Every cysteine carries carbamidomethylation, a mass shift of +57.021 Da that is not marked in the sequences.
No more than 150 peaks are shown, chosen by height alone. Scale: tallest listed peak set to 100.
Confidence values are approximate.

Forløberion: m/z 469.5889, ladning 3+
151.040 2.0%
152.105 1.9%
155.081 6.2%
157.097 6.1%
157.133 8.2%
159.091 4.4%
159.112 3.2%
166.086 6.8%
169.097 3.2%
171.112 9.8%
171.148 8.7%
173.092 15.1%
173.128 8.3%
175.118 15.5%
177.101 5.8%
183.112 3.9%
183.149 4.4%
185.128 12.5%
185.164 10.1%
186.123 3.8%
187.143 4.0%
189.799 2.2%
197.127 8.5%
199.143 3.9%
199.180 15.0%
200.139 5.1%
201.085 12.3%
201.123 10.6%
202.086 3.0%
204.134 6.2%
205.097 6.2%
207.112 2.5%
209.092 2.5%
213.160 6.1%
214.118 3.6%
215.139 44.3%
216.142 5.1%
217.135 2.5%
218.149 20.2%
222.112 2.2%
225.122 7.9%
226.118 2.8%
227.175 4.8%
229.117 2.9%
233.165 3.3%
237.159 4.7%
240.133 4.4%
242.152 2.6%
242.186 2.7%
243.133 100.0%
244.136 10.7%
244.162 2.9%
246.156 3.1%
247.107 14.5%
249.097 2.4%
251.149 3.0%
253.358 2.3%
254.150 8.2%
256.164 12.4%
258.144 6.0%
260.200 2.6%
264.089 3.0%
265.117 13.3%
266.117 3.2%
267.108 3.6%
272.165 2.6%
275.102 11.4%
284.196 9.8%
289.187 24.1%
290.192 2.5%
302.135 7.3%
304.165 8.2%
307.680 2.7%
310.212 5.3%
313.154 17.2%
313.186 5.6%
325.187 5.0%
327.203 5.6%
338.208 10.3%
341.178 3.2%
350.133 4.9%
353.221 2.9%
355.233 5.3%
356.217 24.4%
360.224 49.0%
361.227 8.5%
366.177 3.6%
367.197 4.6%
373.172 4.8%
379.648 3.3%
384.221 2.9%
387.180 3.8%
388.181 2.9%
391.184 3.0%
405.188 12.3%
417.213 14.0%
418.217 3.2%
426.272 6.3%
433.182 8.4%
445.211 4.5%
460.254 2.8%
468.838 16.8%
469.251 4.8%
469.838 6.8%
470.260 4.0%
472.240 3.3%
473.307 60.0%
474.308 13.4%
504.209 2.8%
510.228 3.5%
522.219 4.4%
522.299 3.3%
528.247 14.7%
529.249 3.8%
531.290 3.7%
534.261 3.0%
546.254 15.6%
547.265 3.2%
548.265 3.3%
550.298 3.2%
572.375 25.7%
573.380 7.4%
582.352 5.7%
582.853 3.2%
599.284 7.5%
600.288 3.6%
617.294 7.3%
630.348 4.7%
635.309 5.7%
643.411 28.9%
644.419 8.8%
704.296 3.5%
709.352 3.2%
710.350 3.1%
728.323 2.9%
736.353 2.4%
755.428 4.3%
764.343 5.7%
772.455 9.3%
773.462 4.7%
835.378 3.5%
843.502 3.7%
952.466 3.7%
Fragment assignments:
200.139 y2-H2O
201.123 y2-NH3
214.118 int. AAA
218.149 y2
237.159 y5^2
256.164 int. IAA
265.117 a2
275.102 b2-H2O
284.196 int. AVI
289.187 y3
290.192 y3+i
302.135 int. TAE
327.203 int. IAAA
350.133 b3
355.233 int. AVIA
360.224 y4
361.227 y4+i
373.172 int. TAEA
445.211 b4-H2O
473.307 y5
474.308 y5+i
546.254 b5-H2O
572.375 y6
573.380 y6+i
617.294 b6-H2O
630.348 y13-H2O^2
635.309 b6
643.411 y7
644.419 y7+i
736.353 a7
755.428 y8-NH3
764.343 b7
772.455 y8
773.462 y8+i
835.378 b8
Top hit: EYGITAEAVIAAAK
Certainty: confident, 99%
Modified residues: none; Theoretical neutral mass: 1405.7453 Da; Precursor error: -0.3 ppm; Intensity explained: 36%; Bonds covered: 8 of 13; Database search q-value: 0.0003; Observed mass: 1405.745 Da; Order taken from the database: E1-G3, I4-A6, A13-K14

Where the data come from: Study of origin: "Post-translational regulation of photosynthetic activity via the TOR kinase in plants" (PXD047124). Sample from Nicotiana benthamiana. Protease for the digest: trypsin. Acquired on Q Exactive with HCD.